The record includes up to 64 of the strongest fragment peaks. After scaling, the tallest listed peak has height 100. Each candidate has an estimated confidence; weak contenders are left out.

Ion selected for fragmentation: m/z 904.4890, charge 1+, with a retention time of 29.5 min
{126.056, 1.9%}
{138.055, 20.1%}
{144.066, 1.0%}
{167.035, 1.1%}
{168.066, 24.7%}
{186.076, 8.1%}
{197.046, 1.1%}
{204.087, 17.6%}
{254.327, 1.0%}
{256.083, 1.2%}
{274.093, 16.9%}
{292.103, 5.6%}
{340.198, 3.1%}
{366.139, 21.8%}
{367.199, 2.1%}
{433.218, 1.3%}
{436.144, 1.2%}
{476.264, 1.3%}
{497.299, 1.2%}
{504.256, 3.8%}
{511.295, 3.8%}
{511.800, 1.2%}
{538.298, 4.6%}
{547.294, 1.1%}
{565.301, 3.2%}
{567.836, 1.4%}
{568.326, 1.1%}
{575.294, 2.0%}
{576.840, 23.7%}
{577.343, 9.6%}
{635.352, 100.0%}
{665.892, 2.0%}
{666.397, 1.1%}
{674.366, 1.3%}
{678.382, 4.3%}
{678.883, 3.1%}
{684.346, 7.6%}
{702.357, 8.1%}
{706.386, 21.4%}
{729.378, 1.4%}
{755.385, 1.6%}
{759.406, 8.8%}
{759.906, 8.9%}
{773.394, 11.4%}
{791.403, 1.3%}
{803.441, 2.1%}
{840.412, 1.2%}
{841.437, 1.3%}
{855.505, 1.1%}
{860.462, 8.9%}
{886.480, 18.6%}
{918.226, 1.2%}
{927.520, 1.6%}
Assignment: TPAPPTHAL
Confidence: 99%
Mods: none | Chemical formula: C41H65N11O12 | Calculated monoisotopic mass: 903.4814 Da | Mass error: +0.3 ppm | Matched intensity: 47% | Protein: snRNA-activating protein complex subunit 4 (SNAPC4, Q5SXM2) | Protein positions: 1152-1160 | Protein's organism: Homo sapiens | Neutral mass: 903.482 Da
Peak labels: 340.198 = y3+; 367.199 = b4+; 433.218 = internal PPTH; 504.256 = internal PPTHA; 538.298 = y5+; 565.301 = b6+; 635.352 = y6+; 674.366 = a7+; 684.346 = b7-H2O+; 702.357 = b7+; 706.386 = y7+; 755.385 = b8-H2O+; 773.394 = b8+; 803.441 = y8+; 886.480 = p-H2O+

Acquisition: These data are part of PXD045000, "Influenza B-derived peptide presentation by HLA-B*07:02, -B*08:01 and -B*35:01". The specimen is from Homo sapiens. Recorded for this sample: strain: C1R.B*07:02; material: B-lymphoblastoid cells; genotype: transfected with HLA-B*07:02; treatment: uninfected; extract: HLA class I peptides immunopurified with W6/32 antibody; fraction: pool 9. Digestion protocol: none (no protease). Instrument for these spectra: Q Exactive.